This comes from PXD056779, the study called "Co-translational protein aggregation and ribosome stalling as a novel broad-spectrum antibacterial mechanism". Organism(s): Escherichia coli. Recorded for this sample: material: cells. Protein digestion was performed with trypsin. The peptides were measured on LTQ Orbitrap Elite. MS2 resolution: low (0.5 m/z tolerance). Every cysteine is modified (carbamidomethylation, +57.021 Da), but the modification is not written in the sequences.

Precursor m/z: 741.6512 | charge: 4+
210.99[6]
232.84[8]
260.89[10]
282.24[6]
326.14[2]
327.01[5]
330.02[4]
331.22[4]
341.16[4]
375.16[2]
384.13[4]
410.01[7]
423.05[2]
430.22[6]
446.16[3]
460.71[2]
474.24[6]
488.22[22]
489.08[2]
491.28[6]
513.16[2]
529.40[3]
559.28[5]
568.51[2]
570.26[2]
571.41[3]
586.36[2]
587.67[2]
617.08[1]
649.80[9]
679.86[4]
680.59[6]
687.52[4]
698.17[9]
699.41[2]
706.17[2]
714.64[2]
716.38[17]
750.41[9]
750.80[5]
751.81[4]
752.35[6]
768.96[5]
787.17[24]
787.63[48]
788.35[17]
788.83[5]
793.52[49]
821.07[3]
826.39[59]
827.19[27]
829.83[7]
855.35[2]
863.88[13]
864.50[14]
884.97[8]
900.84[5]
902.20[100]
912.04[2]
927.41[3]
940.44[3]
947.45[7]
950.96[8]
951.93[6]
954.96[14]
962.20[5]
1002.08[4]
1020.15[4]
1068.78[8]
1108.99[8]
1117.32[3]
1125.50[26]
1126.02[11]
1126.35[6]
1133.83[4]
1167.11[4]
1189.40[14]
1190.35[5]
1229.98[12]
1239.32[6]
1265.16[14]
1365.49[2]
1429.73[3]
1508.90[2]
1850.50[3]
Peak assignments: {"b2": 260.89, "b3": 375.16, "b4": 488.22, "b4 isotope": 489.08, "y4": 529.40, "y11++": 680.59, "y19+++": 750.41, "y20-H2O+++": 787.17, "y20+++": 793.52, "y21+++": 826.39, "y22+++": 863.88, "y23+++": 902.20, "b8": 927.41, "y24+++": 950.96, "y19++": 1125.50, "b19++": 1126.02, "y20++": 1189.40, "y21-H2O++ or y21-NH3++": 1229.98}
Putative peptide: LFNLVQPDIACFGEKDFQQLALIRK (prob. 99%)
Modified residues: only the fixed ones
Formula: C136H215N35O37S
Mass error: +0.6 ppm
Bonds covered: 10 of 24
Protein: Pantothenate synthetase (panC, Q8X930)
Location: 137-161
Species: Escherichia coli